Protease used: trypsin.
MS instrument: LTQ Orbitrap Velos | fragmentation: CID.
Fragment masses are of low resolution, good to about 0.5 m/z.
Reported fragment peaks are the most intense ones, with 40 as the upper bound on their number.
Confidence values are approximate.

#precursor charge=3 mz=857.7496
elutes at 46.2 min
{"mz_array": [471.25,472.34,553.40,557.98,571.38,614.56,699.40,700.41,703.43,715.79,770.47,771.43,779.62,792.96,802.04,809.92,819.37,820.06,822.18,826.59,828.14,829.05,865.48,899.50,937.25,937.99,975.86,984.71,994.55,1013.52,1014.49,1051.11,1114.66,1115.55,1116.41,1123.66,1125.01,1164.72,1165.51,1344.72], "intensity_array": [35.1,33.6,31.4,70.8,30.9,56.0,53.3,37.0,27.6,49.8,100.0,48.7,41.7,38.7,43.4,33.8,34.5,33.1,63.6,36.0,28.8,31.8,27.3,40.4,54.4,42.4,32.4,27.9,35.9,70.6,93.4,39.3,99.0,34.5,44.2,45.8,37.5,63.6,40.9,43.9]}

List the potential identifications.
1. EITQVQSLDTNDITY(ph)ADLNLPK (confidence 95%)

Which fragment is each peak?
770.47 → y7
1114.66 → y19^2+ or y9
1014.49 → b9
557.98 → y9^2+
1013.52 → y8
1164.72 → b20^2+
937.25 → y16^2+ or b16^2+
699.40 → y6 or b6
771.43 → y7 M+1
1344.72 → b12
779.62 → y13^2+
899.50 → b8
994.55 → b17^2+
471.25 → y4
571.38 → b5
828.14 → y14-H2O^2+